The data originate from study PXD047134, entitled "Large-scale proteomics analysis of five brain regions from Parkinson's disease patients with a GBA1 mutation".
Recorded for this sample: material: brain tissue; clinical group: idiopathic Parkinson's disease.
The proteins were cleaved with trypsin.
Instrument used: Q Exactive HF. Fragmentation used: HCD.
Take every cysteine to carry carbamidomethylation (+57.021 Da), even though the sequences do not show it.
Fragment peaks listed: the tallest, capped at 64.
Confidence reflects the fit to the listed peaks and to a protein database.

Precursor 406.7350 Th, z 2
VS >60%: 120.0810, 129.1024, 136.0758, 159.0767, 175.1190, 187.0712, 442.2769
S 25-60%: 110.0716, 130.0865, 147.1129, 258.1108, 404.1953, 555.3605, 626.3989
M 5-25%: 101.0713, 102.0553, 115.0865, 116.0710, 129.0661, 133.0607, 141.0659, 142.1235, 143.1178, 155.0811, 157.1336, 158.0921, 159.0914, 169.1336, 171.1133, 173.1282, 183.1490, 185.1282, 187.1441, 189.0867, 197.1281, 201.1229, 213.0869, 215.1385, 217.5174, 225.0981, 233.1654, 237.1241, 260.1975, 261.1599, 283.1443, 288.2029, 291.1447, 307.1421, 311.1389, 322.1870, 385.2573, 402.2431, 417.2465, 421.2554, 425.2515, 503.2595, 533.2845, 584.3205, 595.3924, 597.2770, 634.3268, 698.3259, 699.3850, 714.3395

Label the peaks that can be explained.
y1 +R 175.1190 | y2 +I 288.2029 | y3 +P 385.2573 | y4 +G 442.2769 | y5 +L 555.3605 | y6 +A 626.3989 | b2 +DA 187.0712 | b3 +A 258.1108 | y1-NH3 158.0921 | y4-NH3 425.2515 | a2 159.0767

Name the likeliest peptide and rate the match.
  DAALGPIR [99%]

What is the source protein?
Spastin (SPAST, Q9UBP0), residues 555 to 562.

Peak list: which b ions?
b2 and b3.